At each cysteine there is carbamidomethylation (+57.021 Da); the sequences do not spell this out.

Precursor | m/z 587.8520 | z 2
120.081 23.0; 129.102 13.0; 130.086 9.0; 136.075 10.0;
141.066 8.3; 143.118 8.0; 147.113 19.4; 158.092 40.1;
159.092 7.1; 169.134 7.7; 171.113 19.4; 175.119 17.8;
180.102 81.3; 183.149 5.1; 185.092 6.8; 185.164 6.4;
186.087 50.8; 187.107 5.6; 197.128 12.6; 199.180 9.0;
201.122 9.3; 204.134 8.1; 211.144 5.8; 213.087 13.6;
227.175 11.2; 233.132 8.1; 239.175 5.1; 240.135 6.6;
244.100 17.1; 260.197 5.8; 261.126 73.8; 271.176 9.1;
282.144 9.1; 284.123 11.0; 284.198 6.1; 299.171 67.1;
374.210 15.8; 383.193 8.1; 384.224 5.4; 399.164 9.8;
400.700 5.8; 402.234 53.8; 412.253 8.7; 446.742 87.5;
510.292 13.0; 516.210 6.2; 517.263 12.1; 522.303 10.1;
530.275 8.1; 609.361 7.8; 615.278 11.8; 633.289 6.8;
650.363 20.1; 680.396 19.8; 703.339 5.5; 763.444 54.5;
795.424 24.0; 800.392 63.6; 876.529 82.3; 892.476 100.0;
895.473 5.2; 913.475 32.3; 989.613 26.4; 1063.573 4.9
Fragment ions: 175.12 = y1; 522.30 = y4; 650.36 = y5; 763.44 = y6; 876.53 = y7; 989.61 = y8; 186.09 = b2; 299.17 = b3; 412.25 = b4; 282.14 = b3-NH3; 158.09 = a2; 271.18 = a3; 120.08 = F immonium
Call: NAIIIQSFIR [near certain]
PTMs: none
Calculated monoisotopic mass: 1173.6870 Da
Precursor error: +2.1 ppm
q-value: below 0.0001
Neutral mass: 1173.689 Da
Stretches of unproven order: N1-A2, S7-I9
Another precursor seems to contribute: IM(+15.99)LPWDPTGK (2+), giving 147.11 = y1; 204.13 = y2; 261.13 = b2; 374.21 = b3; 402.23 = y4; 517.26 = y5; 703.34 = y6; 800.39 = y7; 913.48 = y8

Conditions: The sample was taken from Homo sapiens. Sample details: strain: SUM159; material: cancer cells; resistance: MZ1-resistant; extract: total proteome. enzyme=trypsin. Fragment ions were generated by HCD.